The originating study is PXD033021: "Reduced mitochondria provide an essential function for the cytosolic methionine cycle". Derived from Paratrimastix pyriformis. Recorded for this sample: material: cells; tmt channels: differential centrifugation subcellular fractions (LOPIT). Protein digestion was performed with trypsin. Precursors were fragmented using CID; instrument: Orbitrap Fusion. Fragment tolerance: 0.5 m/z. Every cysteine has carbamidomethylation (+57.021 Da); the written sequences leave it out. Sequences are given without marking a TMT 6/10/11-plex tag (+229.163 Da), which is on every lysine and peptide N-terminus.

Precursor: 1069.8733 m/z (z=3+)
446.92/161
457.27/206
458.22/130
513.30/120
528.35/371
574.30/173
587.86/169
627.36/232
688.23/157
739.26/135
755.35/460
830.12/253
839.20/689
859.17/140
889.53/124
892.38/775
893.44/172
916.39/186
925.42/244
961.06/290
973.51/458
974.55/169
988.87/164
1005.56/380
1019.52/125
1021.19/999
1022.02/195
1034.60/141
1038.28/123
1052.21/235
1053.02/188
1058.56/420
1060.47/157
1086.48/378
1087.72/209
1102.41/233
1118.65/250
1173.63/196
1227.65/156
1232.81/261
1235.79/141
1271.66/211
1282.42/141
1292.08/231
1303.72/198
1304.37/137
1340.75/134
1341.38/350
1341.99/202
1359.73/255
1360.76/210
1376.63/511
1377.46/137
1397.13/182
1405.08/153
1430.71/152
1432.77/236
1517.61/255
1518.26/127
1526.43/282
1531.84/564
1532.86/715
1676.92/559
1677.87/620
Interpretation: DATGGGGGGGGISGEATPFEANLLHQVAGPQR, near certain, 99%
Mods: only the fixed ones
Molecular formula: C133[13C]4H216N41[15N]O47
Mass error: +2.3 ppm
Explained intensity: 59%
Bond coverage: 22 of 31
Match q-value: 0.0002
Protein match: Nuclear pore complex protein (PAPYR_4394, A0ABQ8UPK1)
Position in protein: 1020-1051
Protein's organism: Paratrimastix pyriformis
Measured neutral mass: 3206.598 Da
Marked peaks: 446.92 -> y8 2+, 457.27 -> y4, 528.35 -> y5, 574.30 -> b4, 627.36 -> y6, 688.23 -> b6, 755.35 -> y7, 839.20 -> y15 2+, 889.53 -> y16 2+, 892.38 -> y8, 893.44 -> y8 M+1, 916.39 -> b10, 925.42 -> y17 2+, 973.51 -> b11, 974.55 -> b11 M+1, 1005.56 -> y9, 1086.48 -> b12, 1102.41 -> b23 2+, 1118.65 -> y10, 1173.63 -> b13, 1232.81 -> y11, 1303.72 -> y12, 1340.75 -> b27 2+, 1359.73 -> b15, 1360.76 -> b15 M+1, 1376.63 -> b28 2+, 1397.13 -> y30 2+, 1405.08 -> b29 2+, 1430.71 -> b16, 1432.77 -> y13, 1517.61 -> b31 2+, 1531.84 -> b17, 1676.92 -> y15, 1677.87 -> y15 M+1